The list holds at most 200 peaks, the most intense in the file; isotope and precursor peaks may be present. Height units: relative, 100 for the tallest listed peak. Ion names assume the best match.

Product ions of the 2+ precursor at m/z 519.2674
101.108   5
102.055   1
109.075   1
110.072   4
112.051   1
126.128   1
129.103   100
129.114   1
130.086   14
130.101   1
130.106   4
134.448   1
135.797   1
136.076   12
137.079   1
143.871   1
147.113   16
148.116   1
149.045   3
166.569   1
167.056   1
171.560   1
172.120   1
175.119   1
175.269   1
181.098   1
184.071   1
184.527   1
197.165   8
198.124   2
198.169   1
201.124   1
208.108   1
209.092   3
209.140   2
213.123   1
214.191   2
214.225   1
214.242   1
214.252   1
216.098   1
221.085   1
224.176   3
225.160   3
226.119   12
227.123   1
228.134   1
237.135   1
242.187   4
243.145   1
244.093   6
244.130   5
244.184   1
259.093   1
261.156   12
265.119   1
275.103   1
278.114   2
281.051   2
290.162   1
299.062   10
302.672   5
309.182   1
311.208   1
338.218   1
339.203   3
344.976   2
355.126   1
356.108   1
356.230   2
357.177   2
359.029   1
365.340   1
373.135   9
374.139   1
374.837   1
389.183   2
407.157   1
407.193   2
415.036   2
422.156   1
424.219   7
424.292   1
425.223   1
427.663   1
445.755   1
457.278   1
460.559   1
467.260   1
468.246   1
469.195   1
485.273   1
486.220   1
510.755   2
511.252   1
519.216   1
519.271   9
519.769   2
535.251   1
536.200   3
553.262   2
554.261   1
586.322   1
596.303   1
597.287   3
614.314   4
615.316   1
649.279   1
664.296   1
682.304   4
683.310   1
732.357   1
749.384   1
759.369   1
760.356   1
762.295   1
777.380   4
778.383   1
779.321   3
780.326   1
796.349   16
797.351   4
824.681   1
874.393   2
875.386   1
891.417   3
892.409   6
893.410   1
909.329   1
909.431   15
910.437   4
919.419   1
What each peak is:
147.113  y1
261.156  y2
424.219  y3
553.262  y4
682.304  y5
796.349  y6
909.431  y7
242.187  b2
356.230  b3
485.273  b4
614.314  b5
777.380  b6
891.417  b7
129.103  y1-18
130.086  y1-17
243.145  y2-18
244.130  y2-17
407.193  y3-17
535.251  y4-18
664.296  y5-18
779.321  y6-17
892.409  y7-17
224.176  b2-18
225.160  b2-17
338.218  b3-18
339.203  b3-17
467.260  b4-18
468.246  b4-17
596.303  b5-18
597.287  b5-17
759.369  b6-18
760.356  b6-17
874.393  b7-17
101.108  a1
214.191  a2
457.278  a4
586.322  a5
749.384  a6
510.755  precursor-17^2
519.271  precursor^2
216.098  int NE-28
228.134  int LN
244.093  int NE
259.093  int EE
278.114  int YN
355.126  int NEE-18
357.177  int LNE
373.135  int NEE
407.157  int EYN
422.156  int EEY
486.220  int LNEE
536.200  int NEEY
102.055  imm(E)
136.076  imm(Y)
137.079  imm(Y) 13C
148.116  y1 13C
374.139  int NEE 13C
425.223  y3 13C
511.252  precursor-17^2 13C
519.769  precursor^2 13C
554.261  y4 13C
615.316  b5 13C
683.310  y5 13C
778.383  b6 13C
780.326  y6-17 13C
797.351  y6 13C
893.410  y7-17 13C
910.437  y7 13C
Match: KLNEEYNK - weak; alternatively KINEEYNK - weak

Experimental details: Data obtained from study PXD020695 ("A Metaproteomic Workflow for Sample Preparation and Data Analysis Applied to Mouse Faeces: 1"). For digestion, trypsin was used. Spectra were recorded on Q Exactive HF using HCD fragmentation.